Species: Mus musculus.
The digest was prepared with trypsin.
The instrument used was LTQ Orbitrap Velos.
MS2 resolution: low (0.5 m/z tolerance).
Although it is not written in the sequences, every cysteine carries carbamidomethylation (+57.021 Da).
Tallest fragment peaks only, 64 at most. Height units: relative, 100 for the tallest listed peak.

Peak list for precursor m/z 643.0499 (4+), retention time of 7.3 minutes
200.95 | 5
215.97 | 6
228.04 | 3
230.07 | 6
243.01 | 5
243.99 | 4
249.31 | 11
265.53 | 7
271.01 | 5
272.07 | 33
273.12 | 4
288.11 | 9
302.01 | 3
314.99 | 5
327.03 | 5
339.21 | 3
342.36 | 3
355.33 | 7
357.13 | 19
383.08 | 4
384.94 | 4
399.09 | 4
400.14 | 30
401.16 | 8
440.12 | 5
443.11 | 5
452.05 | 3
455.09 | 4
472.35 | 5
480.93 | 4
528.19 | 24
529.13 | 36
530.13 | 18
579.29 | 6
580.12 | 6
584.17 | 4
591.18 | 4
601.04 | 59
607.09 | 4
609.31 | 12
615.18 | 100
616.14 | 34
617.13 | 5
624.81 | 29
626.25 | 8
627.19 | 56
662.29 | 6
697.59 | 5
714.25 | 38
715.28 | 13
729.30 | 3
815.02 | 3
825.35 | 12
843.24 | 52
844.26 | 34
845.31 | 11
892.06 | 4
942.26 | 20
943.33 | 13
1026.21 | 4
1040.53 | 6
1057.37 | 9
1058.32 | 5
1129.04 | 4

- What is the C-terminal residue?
  That is arginine (R).

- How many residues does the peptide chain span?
  21 residues long.

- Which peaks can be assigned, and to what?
  272.07,y(2)
400.14,y(3)
528.19,y(4)
615.18,y(5)
714.25,y(6)
1057.37,y(9)
271.01,b(2)
825.35,y(7)-H2O
243.01,a(2)
529.13,b(4) or y(9)^2
843.24,b(7) or y(7)
942.26,y(15)^2 or y(8)
401.16,y(3) 13C
616.14,y(5) 13C
715.28,y(6) 13C
1058.32,y(9) 13C

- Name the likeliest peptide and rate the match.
  #1 NREETGRCEDHQDVEVSQKPR (confidence 0.99)

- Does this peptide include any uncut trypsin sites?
  The count is 2, after R2 and R7.

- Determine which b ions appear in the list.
  b2.

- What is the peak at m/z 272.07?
  m/z 272.07 is due to y(2), that is, the last 2 residues (PR), charge 1+.